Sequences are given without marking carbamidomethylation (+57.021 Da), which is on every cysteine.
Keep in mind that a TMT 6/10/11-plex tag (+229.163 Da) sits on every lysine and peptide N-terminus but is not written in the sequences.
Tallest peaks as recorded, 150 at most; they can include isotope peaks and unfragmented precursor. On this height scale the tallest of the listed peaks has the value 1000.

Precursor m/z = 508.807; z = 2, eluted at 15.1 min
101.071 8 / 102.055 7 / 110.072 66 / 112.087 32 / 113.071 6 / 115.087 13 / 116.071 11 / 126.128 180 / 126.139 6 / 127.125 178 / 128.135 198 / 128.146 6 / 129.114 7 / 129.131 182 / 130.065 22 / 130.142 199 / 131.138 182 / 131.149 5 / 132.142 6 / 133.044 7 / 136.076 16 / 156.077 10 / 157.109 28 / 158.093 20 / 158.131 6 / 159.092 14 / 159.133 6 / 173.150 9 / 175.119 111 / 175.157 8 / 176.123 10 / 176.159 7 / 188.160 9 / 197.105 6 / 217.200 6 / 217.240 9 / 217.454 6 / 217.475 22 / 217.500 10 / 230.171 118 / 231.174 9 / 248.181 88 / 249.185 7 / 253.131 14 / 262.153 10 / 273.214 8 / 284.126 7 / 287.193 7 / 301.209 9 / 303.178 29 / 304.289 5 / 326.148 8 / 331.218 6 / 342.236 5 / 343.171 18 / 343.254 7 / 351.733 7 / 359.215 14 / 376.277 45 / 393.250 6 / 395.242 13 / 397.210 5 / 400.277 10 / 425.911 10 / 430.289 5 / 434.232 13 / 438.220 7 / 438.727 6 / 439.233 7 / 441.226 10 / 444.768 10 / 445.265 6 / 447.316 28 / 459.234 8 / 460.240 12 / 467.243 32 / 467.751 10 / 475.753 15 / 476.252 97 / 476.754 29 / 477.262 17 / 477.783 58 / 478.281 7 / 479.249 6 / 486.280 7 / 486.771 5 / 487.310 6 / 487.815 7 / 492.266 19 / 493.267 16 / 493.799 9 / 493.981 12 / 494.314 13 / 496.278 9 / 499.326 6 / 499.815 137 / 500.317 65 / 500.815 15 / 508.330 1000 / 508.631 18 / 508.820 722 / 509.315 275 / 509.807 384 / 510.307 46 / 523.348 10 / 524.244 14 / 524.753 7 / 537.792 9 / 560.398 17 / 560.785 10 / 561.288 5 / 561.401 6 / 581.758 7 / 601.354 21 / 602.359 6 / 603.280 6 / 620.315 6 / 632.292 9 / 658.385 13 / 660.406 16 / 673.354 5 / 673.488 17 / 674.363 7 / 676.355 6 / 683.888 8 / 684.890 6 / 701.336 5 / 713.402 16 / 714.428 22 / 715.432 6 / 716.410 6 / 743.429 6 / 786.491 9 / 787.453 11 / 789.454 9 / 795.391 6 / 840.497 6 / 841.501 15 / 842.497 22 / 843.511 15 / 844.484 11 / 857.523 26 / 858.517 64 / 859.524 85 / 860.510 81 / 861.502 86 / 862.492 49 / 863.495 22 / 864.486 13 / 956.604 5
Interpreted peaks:
175.119 y1
303.178 y2
716.410 y6
301.209 b1
400.277 b2
487.310 b3
601.354 b4
714.428 b5
842.497 b6
157.109 y1-H2O
158.093 y1-NH3
273.214 a1
101.071 Q immonium
112.087 R-NH3 immonium
129.114 R immonium
230.171 cleaved tag
126.128 tag reporter
127.125 tag reporter
128.135 tag reporter
129.131 tag reporter
130.142 tag reporter
131.138 tag reporter
131.149 tag reporter
132.142 tag reporter 13C
176.123 y1 13C
231.174 cleaved tag 13C
602.359 b4 13C
715.432 b5 13C
Candidate peptides:
1. AVSNLQR	90%
Modifications: only the fixed ones; Elemental formula: C40[13C]4H78N13[15N]O13; Calculated monoisotopic mass: 1015.5977 Da; Explained intensity: 27%; Bonds covered: 6 of 6; Observed mass: 1015.599 Da

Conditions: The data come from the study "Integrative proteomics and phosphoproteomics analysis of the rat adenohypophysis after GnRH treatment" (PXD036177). Species of origin: Rattus norvegicus. The sample: material: adenohypophysis; multiplexed conditions: negative control and GnRH (gonadorelin) treated. Enzyme: trypsin. Precursors were fragmented using HCD; instrument: Q Exactive HF.